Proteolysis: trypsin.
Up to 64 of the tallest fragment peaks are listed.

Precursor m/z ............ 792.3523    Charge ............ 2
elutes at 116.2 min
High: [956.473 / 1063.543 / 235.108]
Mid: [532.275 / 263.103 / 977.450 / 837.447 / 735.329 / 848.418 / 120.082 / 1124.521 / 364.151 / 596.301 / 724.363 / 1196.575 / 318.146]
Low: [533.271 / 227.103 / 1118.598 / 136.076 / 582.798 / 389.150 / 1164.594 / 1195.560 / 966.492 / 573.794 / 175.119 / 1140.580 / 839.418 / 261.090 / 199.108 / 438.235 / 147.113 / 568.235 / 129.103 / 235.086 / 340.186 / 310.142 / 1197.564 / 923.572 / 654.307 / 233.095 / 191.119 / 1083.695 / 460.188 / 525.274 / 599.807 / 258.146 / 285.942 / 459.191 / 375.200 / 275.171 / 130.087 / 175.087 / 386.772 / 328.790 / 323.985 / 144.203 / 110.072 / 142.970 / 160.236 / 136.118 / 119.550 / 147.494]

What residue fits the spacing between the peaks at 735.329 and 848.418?
The separation is 113.089, consistent with leucine or isoleucine (L/I) at residue mass 113.084.

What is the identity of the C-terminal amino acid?
Arginine, symbol R.

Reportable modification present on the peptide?
None to report.

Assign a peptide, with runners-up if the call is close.
MEQAFELSDASAER
Conf.: 0.99
Other candidates: n/a

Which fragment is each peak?
F immonium	120.082
y1	175.119
a2	233.095
b2	261.090
y3	375.200
b3	389.150
b4	460.188
y5	533.271
y7	735.329
y8	848.418
y9	977.450
y10	1124.521
y11	1195.560

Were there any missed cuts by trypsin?
Zero.

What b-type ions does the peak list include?
b2, b3 and b4.

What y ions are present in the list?
y1, y3, y5, y7, y8, y9, y10 and y11.